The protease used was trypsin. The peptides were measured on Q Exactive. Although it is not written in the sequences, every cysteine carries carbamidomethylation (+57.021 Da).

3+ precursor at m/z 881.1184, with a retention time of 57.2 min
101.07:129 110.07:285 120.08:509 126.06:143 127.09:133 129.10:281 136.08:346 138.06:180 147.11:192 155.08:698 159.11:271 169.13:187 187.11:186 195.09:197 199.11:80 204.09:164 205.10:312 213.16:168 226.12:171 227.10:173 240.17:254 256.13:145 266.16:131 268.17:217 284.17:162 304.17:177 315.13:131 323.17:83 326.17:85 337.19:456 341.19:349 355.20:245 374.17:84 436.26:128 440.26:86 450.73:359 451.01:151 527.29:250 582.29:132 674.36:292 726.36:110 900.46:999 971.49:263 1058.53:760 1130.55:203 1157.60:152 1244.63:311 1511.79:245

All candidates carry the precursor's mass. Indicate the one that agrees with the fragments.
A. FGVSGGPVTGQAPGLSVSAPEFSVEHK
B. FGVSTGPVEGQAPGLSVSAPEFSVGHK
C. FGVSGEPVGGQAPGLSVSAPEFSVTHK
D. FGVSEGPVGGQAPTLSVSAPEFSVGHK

The answer is B.

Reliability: firm
Fragment assignments: 147.11: y(1) +K, 284.17: y(2) +H, 341.19: y(3) +G, 440.26: y(4) +V, 527.29: y(5) +S, 674.36: y(6) +F, 900.46: y(8) +PE, 450.73: y(8)(2+), 971.49: y(9) +A, 1058.53: y(10) +S, 1157.60: y(11) +V, 1244.63: y(12) +S, 1511.79: y(15) +PGL, 205.10: b(2) +FG, 304.17: b(3) +V, 1130.55: b(12), 129.10: y(1)-H2O, 266.16: y(2)-H2O, 127.09: GP-CO internal, 155.08: GP internal, 159.11: VS-CO internal, 187.11: VS internal, 195.09: GH internal, 199.11: PE-CO internal, 226.12: APG internal, 227.10: PE internal, 256.13: TGP internal, 268.17: PGL internal, 315.13: EGQ internal, 326.17: PVE internal, 355.20: TGPV internal, 374.17: PEF internal, 582.29: PVEGQA internal, 101.07: Q immonium, 110.07: H immonium, 120.08: F immonium